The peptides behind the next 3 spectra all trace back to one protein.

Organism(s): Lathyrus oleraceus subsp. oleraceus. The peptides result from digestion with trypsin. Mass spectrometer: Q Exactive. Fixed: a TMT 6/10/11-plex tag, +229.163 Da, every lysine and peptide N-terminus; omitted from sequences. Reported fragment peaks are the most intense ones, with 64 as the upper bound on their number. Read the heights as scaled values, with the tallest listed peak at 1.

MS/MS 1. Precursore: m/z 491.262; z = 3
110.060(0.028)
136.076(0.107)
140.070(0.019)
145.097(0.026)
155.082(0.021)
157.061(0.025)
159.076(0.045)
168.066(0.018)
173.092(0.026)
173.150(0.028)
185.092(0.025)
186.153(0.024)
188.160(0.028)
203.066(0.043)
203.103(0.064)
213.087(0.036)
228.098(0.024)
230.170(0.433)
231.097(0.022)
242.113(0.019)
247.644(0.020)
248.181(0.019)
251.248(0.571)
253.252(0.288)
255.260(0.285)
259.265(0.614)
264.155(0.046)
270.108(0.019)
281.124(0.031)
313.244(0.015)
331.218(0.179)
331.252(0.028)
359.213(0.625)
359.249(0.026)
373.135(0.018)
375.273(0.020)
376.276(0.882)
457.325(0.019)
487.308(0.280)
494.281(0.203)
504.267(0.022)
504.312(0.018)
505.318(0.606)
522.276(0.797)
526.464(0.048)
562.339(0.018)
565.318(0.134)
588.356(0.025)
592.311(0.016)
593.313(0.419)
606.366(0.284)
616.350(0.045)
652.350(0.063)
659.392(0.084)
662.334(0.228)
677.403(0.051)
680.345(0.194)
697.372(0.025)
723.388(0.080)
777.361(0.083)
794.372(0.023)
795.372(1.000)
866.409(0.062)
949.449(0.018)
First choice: EYASDATEK
ID confidence: 99%
Peak identities:
* 376.276 = y1
* 505.318 = y2
* 606.366 = y3
* 677.403 = y4
* 359.213 = b1
* 522.276 = b2
* 593.313 = b3
* 680.345 = b4
* 795.372 = b5
* 866.409 = b6
* 359.249 = y1-NH3
* 487.308 = y2-H2O
* 588.356 = y3-H2O
* 659.392 = y4-H2O
* 504.267 = b2-H2O
* 662.334 = b4-H2O
* 777.361 = b5-H2O
* 949.449 = b7-H2O
* 331.218 = a1
* 494.281 = a2
* 565.318 = a3
* 652.350 = a4
* 145.097 = AT-CO internal
* 155.082 = AT-H2O internal
* 159.076 = AS internal
* 173.092 = AT internal
* 203.066 = SD internal
* 203.103 = TE-CO internal
* 213.087 = TE-H2O internal
* 231.097 = TE internal
* 136.076 = imm. Y
* 230.170 = cleaved tag

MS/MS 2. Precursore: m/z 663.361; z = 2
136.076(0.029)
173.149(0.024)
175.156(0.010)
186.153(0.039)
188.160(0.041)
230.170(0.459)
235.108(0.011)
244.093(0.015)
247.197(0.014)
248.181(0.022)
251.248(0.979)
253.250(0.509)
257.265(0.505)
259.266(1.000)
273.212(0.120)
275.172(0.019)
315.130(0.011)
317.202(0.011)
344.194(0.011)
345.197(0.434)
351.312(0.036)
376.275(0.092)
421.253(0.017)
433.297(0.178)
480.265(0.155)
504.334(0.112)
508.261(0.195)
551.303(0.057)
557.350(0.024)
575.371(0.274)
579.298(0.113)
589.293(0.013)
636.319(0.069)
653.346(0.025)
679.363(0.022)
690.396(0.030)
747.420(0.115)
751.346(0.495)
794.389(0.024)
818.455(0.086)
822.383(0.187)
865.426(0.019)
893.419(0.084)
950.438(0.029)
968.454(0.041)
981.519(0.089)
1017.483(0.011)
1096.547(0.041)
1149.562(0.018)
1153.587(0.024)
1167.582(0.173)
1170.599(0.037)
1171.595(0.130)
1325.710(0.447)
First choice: DYAGDAAGK
ID confidence: 99%
Peak identities:
* 376.275 = y1
* 433.297 = y2
* 504.334 = y3
* 575.371 = y4
* 690.396 = y5
* 747.420 = y6
* 818.455 = y7
* 981.519 = y8
* 345.197 = b1
* 508.261 = b2
* 579.298 = b3
* 636.319 = b4
* 751.346 = b5
* 822.383 = b6
* 893.419 = b7
* 950.438 = b8
* 317.202 = a1
* 480.265 = a2
* 551.303 = a3
* 794.389 = a6
* 865.426 = a7
* 1325.710 = p
* 244.093 = AGD internal
* 315.130 = AGDA internal
* 136.076 = imm. Y
* 230.170 = cleaved tag

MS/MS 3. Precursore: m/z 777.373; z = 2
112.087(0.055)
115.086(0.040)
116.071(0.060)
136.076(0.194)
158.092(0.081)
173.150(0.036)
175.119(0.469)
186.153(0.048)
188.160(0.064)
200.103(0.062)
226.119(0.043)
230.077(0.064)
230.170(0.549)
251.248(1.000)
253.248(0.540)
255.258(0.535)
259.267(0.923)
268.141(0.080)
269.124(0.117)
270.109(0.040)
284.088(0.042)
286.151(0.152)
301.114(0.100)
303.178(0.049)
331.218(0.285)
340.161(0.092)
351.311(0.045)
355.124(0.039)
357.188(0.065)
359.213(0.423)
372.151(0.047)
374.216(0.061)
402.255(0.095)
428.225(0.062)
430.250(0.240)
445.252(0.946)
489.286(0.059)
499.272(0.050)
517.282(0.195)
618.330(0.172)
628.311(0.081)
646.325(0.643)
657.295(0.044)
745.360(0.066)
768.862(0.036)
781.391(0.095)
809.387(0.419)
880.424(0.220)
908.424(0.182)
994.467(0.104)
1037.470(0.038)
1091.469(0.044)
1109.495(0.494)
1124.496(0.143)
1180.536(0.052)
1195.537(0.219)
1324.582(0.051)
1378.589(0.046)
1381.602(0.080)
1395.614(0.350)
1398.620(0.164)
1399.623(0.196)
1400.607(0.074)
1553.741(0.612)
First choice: EASEYANDAAQR
ID confidence: 99%
Peak identities:
* 175.119 = y1
* 303.178 = y2
* 374.216 = y3
* 445.252 = y4
* 745.360 = y7
* 908.424 = y8
* 1037.470 = y9
* 1124.496 = y10
* 1195.537 = y11
* 359.213 = b1
* 430.250 = b2
* 517.282 = b3
* 646.325 = b4
* 809.387 = b5
* 880.424 = b6
* 994.467 = b7
* 1109.495 = b8
* 1180.536 = b9
* 158.092 = y1-NH3
* 286.151 = y2-NH3
* 357.188 = y3-NH3
* 428.225 = y4-NH3
* 657.295 = y6-NH3
* 499.272 = b3-H2O
* 628.311 = b4-H2O
* 331.218 = a1
* 402.255 = a2
* 489.286 = a3
* 618.330 = a4
* 781.391 = a5
* 768.862 = p-NH3(2+)
* 1553.741 = p
* 200.103 = AQ internal
* 230.077 = ND internal
* 301.114 = AND internal
* 372.151 = ANDA internal
* 112.087 = imm. R-NH3
* 136.076 = imm. Y
* 230.170 = cleaved tag

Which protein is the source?
Uncharacterized protein (KIW84_040763, A0A9D5AKI1, Pisum sativum).

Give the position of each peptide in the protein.
DYAGDAAGK (233-241), EYASDATEK (244-252), EASEYANDAAQR (402-413).

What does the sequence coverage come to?
The protein has 460 residues and they cover 30 of them (7%).